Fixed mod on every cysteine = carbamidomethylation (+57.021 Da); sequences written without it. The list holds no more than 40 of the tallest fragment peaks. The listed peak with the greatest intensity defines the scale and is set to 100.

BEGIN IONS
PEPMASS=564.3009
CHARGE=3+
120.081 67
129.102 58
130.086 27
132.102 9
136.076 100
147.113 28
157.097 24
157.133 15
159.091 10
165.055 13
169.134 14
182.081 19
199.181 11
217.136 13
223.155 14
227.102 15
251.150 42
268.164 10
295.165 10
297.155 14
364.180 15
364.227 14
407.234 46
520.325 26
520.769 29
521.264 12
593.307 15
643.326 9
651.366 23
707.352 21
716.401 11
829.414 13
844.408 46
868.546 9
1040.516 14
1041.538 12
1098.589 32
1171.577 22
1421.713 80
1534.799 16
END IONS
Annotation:
129.102	a(1)+
130.086	y(1)-NH3+
136.076	immonium Y
147.113	y(1)+
157.097	b(1)+
159.091	immonium W
223.155	int LH-CO
251.150	int LH
297.155	y(4)++
520.325	b(4)+
520.769	y(8)++
593.307	y(4)+
651.366	b(5)+
707.352	y(5)+
844.408	y(6)+
1098.589	b(9)+
1171.577	y(9)+
1421.713	y(11)+
1534.799	y(12)+
Matches:
  [+43.0058]-LLHLMPVHNWPYK: 80%
  something unlisted: 20%
Neutral mass: 1689.881 Da

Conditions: The sample was prepared from Nematostella vectensis. Digestion of the proteins employed trypsin. The peptides were measured on Q Exactive. Multiply charged fragments may be listed at their singly charged m/z, since the data were charge-deconvoluted.